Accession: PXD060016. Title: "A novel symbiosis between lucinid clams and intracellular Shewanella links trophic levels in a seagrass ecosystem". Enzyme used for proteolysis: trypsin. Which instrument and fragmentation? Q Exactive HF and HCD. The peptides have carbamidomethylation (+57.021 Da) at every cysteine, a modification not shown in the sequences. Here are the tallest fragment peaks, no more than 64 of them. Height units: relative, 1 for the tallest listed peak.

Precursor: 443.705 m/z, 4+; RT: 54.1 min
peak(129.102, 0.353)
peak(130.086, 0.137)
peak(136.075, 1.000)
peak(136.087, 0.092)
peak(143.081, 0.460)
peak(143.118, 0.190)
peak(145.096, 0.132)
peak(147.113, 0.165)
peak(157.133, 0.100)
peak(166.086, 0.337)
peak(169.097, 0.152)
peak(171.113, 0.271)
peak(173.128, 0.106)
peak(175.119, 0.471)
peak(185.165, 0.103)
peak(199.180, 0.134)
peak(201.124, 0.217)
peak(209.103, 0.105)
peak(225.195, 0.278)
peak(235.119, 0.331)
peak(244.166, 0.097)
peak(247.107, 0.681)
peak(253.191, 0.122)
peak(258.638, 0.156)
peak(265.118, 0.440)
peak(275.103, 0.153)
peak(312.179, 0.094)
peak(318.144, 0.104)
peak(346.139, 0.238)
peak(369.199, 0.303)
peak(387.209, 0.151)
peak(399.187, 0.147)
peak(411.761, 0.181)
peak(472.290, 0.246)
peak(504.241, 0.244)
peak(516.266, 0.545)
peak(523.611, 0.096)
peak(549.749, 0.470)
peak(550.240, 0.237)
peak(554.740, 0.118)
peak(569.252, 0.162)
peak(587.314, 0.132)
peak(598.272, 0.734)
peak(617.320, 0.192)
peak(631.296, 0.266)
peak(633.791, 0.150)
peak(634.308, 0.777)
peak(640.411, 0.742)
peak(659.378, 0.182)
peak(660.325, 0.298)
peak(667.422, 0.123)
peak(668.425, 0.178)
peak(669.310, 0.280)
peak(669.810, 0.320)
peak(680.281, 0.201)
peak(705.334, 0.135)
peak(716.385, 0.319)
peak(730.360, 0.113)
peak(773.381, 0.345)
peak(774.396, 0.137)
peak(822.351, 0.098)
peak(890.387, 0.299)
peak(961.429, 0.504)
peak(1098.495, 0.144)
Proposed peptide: EYAAAAPHACVDFGHR [99%]
Molecular formula: C77H110N24O23S | Calculated monoisotopic mass: 1770.7896 Da | Intensity explained: 42% | Backbone bonds with an ion: 12 of 15 | Observed mass: 1770.791 Da | Stretches of unproven order: E1-A4
Assignments: 136.08 imm Y, 598.27 y10^2+, 516.27 y4, 961.43 y8, 175.12 y1, 549.75 y9^2+, 265.12 a2, 669.81 y12^2+ iso1, 369.20 y3, 890.39 y7, 669.31 y12^2+, 631.30 y5, 346.14 b3-H2O, 680.28 int PHACVD, 258.64 y4^2+, 275.10 b2-H2O, 633.79 y11^2+, 399.19 y10^3+, 1098.50 y9, 730.36 y6, 312.18 y2